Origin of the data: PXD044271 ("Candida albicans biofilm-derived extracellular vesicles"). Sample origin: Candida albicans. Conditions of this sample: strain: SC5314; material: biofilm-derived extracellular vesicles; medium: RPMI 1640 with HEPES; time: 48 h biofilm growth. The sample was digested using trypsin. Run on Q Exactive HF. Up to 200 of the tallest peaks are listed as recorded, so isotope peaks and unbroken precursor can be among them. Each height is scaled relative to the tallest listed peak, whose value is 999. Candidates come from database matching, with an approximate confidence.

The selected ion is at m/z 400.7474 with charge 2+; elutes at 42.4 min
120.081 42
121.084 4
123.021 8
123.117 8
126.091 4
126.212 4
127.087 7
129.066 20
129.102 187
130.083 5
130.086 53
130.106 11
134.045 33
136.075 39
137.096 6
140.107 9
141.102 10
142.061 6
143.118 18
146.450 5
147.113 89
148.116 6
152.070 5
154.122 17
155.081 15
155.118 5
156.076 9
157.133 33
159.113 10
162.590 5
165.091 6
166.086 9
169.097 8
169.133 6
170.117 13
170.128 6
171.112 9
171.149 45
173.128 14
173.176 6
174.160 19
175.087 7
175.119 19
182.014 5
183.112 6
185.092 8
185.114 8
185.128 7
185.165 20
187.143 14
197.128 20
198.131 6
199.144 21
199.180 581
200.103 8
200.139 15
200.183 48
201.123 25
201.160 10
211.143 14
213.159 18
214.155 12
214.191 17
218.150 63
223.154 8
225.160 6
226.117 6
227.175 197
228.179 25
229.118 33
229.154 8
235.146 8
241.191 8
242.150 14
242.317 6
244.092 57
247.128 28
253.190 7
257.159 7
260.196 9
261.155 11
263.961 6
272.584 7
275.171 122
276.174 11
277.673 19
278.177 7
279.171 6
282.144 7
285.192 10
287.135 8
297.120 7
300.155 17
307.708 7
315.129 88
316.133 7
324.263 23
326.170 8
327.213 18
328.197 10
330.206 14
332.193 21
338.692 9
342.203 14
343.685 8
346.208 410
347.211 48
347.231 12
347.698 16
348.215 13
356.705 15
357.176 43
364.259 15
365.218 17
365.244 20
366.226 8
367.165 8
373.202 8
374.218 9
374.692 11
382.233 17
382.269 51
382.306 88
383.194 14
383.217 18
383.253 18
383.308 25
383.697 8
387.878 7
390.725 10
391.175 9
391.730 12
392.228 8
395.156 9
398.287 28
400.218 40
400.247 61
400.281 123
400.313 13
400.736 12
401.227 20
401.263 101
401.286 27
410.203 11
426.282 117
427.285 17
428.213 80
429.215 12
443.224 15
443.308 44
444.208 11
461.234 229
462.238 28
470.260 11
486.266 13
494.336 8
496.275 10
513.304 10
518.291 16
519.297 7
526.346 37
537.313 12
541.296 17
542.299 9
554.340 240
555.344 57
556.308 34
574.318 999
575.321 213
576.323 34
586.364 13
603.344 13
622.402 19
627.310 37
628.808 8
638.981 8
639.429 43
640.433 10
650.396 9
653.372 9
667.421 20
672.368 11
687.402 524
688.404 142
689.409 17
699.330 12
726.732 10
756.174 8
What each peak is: 147.113 y1; 218.150 y2; 275.171 y3; 346.208 y4; 461.234 y5; 574.318 y6; 687.402 y7; 227.175 b2; 129.102 y1-18; 130.086 y1-17; 200.139 y2-18; 201.123 y2-17; 257.159 y3-18; 328.197 y4-18; 443.224 y5-18; 444.208 y5-17; 556.308 y6-18; 199.180 a2; 129.066 int(AG); 200.103 int(AGA); 229.118 int(LD); 244.092 int(DAG); 300.155 int(LDA); 315.129 int(DAGA); 342.203 int(LLD); 357.176 int(LDAG); 130.106 y1-18 M+1; 148.116 y1 M+1; 200.183 a2 M+1; 228.179 b2 M+1; 276.174 y3 M+1; 316.133 int(DAGA) M+1; 347.211 y4 M+1; 348.215 y4 M+2; 462.238 y5 M+1; 575.321 y6 M+1; 576.323 y6 M+2; 688.404 y7 M+1; 689.409 y7 M+2
Assignment: ILLDAGAK
Est. probability: 99%
Modified residues: none
Monoisotopic mass: 799.4804 Da
Precursor mass error: -0.1 ppm
Backbone bonds with an ion: 7 of 7
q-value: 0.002
Measured neutral mass: 799.480 Da
Stretches of unproven order: none